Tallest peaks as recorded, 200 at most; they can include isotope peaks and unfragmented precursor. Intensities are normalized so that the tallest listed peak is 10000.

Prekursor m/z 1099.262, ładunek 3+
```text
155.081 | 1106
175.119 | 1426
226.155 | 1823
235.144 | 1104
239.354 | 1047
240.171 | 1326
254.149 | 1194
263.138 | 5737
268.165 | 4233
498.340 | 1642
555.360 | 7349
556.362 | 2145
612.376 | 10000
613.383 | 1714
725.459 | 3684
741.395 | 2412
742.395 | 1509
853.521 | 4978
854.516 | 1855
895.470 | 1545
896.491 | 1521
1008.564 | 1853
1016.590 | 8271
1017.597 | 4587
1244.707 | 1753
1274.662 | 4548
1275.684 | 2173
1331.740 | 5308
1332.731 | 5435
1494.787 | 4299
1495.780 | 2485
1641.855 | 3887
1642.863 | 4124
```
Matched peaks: 155.081: internal PG; 175.119: y1; 226.155: internal PK; 235.144: a2; 263.138: b2; 268.165: internal PGI; 498.340: y4; 555.360: y5; 556.362: y5 M+1; 612.376: y6; 613.383: y6 M+1; 725.459: y7; 853.521: y8; 854.516: y8 M+1; 1016.590: y9; 1017.597: y9 M+1; 1244.707: y11; 1274.662: b12; 1331.740: y12; 1494.787: y13; 1495.780: y13 M+1; 1641.855: y14; 1642.863: y14 M+1
Top hit: VYVATPKPPGTYPGIIFYSDIYQLGGPIIR [90%]
PTMs: none
Matched intensity: 81%
Bonds covered: 13 of 29
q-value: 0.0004
Measured neutral mass: 3294.764 Da

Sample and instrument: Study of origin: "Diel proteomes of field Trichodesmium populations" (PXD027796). Experimental condition: organism: Trichodesmium; material: colonies of mixed morphology; setting: open ocean surface, subtropical Atlantic; extract: SDS protein extract, tryptic digest. The protein sample was treated with trypsin for digestion. The spectra were recorded on Q Exactive HF.